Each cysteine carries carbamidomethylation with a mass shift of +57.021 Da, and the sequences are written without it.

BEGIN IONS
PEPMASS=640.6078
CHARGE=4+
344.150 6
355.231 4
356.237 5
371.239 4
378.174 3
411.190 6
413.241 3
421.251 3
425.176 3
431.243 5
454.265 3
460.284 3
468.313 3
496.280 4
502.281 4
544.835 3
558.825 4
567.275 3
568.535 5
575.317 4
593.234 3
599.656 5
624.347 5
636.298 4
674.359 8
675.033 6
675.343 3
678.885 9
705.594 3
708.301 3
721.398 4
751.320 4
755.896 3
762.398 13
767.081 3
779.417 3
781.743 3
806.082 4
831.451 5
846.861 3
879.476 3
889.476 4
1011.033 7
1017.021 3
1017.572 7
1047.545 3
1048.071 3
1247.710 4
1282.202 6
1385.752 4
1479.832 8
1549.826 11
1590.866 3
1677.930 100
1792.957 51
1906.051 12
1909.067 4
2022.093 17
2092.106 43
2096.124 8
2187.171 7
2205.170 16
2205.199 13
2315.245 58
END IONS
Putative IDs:
1) LLQLADIDPTLRPTHLSLMHFK - fairly high
Formula: C117H191N31O31S | Calculated mass: 2558.4043 Da | Precursor error: -0.9 ppm | Matched intensity: 60% | Bond coverage: 9 of 21 | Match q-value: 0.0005 | Precursor neutral mass: 2558.402 Da | Order not fixed by the main ion series: L1-Q3, P9-T10, L11-L16, S17-M19, H20-K22
Interpreted peaks:
b3	355.231
internal TLR	371.239
internal LADI	413.241
y3	431.243
b4	468.313
y17 3+	674.359
y6	762.398
y17 2+	1011.033
y12	1479.832
y14	1677.930
y15	1792.957
y16	1906.051
y18	2092.106
y19-H2O	2187.171
y19	2205.199
y20-H2O	2315.245

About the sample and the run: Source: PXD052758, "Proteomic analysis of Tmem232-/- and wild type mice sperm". The analysed material came from Mus musculus. Experimental condition: material: sperm from caudal epididymis; time: 8 weeks old; multiplexed genotypes: Tmem232 knockout and wild type. The proteins underwent trypsin digestion. MS/MS acquired on timsTOF Pro. Fragment peaks have been charge-reduced to 1+ wherever their charge could be determined.